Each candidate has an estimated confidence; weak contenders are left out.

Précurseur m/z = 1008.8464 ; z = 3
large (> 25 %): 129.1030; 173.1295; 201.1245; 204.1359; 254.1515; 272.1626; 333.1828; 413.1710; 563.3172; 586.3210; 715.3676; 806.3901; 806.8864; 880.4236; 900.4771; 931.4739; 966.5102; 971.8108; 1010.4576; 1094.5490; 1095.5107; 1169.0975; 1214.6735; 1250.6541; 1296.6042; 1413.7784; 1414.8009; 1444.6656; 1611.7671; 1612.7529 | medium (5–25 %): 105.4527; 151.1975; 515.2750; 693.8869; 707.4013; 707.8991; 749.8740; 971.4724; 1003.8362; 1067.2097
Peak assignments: [(204.14, "y2 +GK"), (333.18, "y3 +E"), (931.47, "y9"), (1094.55, "y10 +Y"), (1296.60, "y12 +SD"), (1611.77, "y15 +PAF"), (806.39, "y15(2+)"), (201.12, "b2 +SI"), (272.16, "b3 +A"), (515.28, "b5 +DK"), (586.32, "b6 +A"), (715.37, "b7 +E"), (900.48, "b9 +GK"), (1413.78, "b14"), (707.40, "b14(2+)"), (129.10, "y1-H2O"), (254.15, "b3-H2O"), (173.13, "a2"), (707.90, "b14(2+) isotope"), (806.89, "y15(2+) isotope")]
Best match: SIADKAEGKPGVIFPAFSDYGLEEAVEGK
Estimated probability: 90%
PTMs: none | Monoisotopic mass: 3023.5128 Da | Precursor error: +1.5 ppm | Matched intensity: 54% | Source protein: Nitrate reductase (DEACI_2562, A0A8S0WZB7) | Protein's organism: Acididesulfobacillus acetoxydans | Measured neutral mass: 3023.517 Da

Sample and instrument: Organism: Acididesulfobacillus acetoxydans. Sample details: strain: DSM 29876; material: cells; medium: anoxic basal medium with glycerol and yeast extract; time: mid-exponential phase; treatment: nitrate as electron acceptor (20 mM nitrate). enzyme=trypsin. The instrument was Orbitrap Exploris 480, and the fragmentation method was HCD.